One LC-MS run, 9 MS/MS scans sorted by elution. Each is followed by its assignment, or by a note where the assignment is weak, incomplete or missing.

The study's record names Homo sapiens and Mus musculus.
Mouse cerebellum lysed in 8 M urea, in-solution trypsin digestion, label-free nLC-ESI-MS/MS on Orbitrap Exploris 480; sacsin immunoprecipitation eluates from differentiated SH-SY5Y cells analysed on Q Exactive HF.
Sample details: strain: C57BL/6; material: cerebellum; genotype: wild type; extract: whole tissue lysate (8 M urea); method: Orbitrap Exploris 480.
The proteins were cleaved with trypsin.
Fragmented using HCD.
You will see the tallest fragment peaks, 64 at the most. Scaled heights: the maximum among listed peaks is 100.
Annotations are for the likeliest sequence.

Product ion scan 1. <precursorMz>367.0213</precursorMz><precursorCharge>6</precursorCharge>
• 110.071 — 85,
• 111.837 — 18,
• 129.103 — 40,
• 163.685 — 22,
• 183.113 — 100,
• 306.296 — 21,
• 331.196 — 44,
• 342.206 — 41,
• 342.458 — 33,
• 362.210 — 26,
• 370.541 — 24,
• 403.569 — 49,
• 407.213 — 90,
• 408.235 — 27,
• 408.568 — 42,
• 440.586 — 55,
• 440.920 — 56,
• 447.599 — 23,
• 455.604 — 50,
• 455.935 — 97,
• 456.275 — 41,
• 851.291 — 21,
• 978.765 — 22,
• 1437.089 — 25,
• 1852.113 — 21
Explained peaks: none
Candidates: none found

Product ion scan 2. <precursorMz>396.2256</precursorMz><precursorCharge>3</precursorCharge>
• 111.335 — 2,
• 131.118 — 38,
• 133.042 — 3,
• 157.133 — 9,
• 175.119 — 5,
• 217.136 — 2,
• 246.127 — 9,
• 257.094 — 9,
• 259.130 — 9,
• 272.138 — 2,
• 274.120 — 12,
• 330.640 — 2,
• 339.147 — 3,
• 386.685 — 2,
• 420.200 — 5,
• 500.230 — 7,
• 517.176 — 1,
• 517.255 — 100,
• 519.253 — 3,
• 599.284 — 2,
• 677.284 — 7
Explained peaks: none
Candidates: none found

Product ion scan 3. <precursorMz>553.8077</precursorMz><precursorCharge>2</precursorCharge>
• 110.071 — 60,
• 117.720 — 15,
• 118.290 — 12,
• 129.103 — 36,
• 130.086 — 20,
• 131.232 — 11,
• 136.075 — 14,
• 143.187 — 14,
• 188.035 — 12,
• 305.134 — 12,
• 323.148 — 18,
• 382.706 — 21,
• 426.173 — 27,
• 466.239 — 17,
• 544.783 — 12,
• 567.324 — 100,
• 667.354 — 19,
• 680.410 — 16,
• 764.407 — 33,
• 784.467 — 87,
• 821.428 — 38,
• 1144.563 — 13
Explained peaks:
y7 784.47
b4 323.15
y1-H2O 129.10
y1-NH3 130.09
y6-NH3 680.41
b4-H2O 305.13
Imm-H 110.07
Candidates:
#1 HGGASSPLPRK	0.35

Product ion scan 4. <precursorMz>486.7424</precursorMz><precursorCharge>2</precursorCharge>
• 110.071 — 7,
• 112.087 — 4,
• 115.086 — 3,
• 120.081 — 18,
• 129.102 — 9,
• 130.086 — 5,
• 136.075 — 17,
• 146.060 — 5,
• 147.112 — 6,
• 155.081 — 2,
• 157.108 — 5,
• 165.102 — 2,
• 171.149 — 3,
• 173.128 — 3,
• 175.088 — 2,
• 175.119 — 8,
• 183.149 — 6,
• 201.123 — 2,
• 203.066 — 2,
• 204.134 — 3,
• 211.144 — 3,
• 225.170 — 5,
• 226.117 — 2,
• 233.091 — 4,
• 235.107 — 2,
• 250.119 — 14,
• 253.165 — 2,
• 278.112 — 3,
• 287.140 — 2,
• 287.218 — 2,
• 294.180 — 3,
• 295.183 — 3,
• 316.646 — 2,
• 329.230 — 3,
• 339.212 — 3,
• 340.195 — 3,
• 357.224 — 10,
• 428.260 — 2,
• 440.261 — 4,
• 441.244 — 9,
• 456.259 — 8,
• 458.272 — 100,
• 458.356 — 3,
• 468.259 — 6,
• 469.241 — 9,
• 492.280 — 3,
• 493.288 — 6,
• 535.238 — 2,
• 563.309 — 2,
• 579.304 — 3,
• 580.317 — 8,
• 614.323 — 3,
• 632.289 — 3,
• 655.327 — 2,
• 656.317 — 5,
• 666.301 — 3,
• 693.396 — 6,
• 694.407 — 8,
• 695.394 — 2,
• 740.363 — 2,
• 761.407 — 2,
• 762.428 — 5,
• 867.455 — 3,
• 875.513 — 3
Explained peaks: none
Candidates: no peptide assigned

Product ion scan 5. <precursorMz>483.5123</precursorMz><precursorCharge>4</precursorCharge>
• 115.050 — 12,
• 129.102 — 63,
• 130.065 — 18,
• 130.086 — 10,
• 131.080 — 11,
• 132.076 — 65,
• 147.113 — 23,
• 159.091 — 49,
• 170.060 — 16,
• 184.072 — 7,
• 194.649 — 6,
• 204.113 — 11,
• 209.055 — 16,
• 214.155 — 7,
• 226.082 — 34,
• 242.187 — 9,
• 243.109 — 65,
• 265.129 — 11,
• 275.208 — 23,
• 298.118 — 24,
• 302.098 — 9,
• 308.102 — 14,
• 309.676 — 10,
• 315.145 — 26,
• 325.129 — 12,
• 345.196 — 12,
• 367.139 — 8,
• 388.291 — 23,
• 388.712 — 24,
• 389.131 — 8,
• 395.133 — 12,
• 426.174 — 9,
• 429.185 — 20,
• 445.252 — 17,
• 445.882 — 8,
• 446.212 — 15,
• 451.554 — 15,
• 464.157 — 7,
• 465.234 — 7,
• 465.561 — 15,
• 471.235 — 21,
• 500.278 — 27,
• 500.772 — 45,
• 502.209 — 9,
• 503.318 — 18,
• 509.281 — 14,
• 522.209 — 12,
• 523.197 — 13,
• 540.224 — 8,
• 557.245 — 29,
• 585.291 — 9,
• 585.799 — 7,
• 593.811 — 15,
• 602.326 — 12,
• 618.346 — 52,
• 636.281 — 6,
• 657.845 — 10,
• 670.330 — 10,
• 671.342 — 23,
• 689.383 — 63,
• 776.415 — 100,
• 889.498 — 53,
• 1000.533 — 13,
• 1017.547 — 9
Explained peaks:
y1 +K 147.11
y3 +KI 388.29
y3++ 194.65
y4 +D 503.32
b6 671.34
y1-H2O 129.10
y1-NH3 130.09
y2-H2O 242.19
Candidates:
#1 KQVDEALSNMIQADKIK	0.35
Probably mixed in: NQWQLSADDLKK/3 at m/z 482.58, with b2 243.11, y2 275.21, b3 429.19, b4 557.25, y5 618.35, b5 670.33, y6 689.38, y7 776.42, y8 889.50

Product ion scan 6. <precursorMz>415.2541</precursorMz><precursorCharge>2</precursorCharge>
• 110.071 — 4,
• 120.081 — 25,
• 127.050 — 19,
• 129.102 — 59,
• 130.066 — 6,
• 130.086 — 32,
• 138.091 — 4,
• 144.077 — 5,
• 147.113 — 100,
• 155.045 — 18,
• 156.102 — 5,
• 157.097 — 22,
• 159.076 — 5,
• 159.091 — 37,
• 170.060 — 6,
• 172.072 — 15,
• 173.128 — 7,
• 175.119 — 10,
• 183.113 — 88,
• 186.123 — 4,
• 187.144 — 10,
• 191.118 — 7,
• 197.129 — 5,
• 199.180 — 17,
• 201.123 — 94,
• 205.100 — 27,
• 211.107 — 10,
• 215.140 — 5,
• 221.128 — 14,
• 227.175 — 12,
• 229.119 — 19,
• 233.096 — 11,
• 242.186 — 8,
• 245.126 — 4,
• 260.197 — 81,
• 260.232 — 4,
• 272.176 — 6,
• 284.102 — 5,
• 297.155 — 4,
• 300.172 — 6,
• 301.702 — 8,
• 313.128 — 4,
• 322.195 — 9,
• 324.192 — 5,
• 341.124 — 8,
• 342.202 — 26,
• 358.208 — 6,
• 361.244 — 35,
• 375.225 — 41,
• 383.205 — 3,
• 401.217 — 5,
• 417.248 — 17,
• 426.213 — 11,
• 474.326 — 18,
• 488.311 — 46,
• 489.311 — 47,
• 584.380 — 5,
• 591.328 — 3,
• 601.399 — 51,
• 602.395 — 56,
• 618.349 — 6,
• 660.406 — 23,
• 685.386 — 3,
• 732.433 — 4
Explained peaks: none
Candidates: no confident match

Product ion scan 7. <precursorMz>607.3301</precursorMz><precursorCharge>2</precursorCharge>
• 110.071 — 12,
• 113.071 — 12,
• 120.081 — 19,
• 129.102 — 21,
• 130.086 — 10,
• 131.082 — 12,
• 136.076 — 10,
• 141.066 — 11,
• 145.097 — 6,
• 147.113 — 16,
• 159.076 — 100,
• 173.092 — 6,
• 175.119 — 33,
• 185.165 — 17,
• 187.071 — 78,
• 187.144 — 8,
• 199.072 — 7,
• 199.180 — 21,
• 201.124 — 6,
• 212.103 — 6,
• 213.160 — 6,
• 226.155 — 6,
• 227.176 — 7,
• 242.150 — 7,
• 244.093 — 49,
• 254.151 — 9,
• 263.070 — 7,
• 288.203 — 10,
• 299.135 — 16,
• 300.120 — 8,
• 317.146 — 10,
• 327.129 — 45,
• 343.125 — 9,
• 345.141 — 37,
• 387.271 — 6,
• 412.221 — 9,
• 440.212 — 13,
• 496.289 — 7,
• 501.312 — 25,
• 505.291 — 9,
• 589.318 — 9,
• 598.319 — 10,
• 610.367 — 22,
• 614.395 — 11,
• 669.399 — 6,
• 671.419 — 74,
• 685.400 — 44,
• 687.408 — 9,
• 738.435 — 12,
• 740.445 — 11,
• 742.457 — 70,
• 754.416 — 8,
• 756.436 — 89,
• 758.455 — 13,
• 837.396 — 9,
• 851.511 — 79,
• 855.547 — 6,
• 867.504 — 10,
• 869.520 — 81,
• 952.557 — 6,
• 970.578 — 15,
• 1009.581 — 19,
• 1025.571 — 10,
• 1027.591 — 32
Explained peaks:
y1 +R 175.12
y2 +I 288.20
y6 614.40
y7 +Q 742.46
y8 +I 855.55
b2 +NE 244.09
y9-H2O 952.56
parent-H2O++ 598.32
Candidates:
#1 NEDIQVGGLIR	0.90

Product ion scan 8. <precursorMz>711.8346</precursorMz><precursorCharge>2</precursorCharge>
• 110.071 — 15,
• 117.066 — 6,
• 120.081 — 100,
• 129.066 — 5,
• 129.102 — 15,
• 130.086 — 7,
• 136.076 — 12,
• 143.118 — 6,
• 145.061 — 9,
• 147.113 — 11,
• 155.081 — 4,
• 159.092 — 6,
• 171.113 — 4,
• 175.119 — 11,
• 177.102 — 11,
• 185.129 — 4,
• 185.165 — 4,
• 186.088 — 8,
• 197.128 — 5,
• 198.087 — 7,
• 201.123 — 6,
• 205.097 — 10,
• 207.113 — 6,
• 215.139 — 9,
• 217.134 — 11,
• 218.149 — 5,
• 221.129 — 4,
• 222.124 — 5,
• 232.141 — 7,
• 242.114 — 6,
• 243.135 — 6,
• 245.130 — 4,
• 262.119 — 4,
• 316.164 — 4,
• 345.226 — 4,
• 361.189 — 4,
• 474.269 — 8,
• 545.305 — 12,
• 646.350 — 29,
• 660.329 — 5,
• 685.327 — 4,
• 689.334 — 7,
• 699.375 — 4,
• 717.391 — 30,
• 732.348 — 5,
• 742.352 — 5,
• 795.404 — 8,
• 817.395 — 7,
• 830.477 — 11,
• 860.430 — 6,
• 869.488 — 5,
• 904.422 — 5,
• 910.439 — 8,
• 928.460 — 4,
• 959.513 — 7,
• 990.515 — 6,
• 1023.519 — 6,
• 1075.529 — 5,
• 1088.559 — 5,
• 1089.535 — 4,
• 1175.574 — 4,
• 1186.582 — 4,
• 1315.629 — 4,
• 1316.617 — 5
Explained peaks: none
Candidates: unknown

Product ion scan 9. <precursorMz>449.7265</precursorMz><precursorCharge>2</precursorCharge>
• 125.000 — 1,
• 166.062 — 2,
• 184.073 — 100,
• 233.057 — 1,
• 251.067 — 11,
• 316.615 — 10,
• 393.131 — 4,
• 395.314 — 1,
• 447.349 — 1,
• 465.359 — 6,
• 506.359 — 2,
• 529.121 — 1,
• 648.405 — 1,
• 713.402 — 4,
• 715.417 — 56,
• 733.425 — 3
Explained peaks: none
Candidates: unknown